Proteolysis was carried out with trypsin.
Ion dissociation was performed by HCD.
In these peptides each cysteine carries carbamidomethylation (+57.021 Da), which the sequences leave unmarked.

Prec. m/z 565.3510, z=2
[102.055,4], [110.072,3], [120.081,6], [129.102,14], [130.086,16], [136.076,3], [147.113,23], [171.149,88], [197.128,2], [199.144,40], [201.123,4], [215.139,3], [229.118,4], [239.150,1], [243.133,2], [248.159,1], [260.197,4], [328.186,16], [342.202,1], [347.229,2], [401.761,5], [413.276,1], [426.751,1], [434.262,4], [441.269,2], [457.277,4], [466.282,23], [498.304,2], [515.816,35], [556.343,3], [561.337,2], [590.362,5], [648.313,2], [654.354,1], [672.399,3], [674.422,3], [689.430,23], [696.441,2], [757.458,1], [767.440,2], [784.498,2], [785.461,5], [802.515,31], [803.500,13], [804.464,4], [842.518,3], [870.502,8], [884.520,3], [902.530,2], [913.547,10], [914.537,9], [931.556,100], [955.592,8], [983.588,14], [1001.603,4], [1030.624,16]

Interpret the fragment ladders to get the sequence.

Converting the precursor at m/z 565.3510 (2+) to neutral mass gives 1128.687 Da.

Reading the y ions from the C-terminus, with water plus a proton (19.018) as the start:
y1 147.113: +128.095 = K
y2 260.197: +113.084 = L/I
y3 347.229: +87.032 = S
y4 434.262: +87.033 = S
y5 590.362: +156.100 = R
y6 689.430: +99.068 = V
y7 802.515: +113.085 = L/I
y8 931.556: +129.041 = E
y9 1030.624: +99.068 = V
Delta (MH+ - last y): 99.07 = V

Series: b; read from: N-terminus; start: a proton (1.007):
b2 199.144: +198.137 = tentatively V + V
b3 328.186: +129.042 = E
b4 441.269: +113.083 = L/I
b6 696.441: +255.172 = a gap that could be R + V
b8 870.502: +174.061 = tentatively S + S
b9 983.588: +113.086 = L/I
From the end of the b ladder to the whole peptide (MH+, less water): 128.10 = K

The matched sequence, VVEIVRSSLK, has a theoretical mass of 1128.687 Da. The mass differences alone cannot distinguish L from I.

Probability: 99%
Ion assignments: y1 (147.113) | y2 (260.197) | y3 (347.229) | y4 (434.262) | y5 (590.362) | y6 (689.430) | y7 (802.515) | y7^2 (401.761) | y8 (931.556) | y8^2 (466.282) | y9 (1030.624) | y9^2 (515.816) | b2 (199.144) | b3 (328.186) | b4 (441.269) | b6 (696.441) | b8 (870.502) | b9 (983.588) | y1-H2O (129.102) | y1-NH3 (130.086) | y6-NH3 (672.399) | y7-H2O (784.498) | y8-H2O (913.547) | y8-NH3 (914.537) | y8-H2O^2 (457.277) | b8-H2O^2 (426.751) | a2 (171.149) | a4 (413.276) | a9 (955.592) | precursor-H2O^2 (556.343) | int(SL) (201.123) | int(EI-CO) (215.139) | int(VE) (229.118) | int(EI) (243.133) | int(VEI) (342.202) | int(EIVR) (498.304) | E immonium (102.055)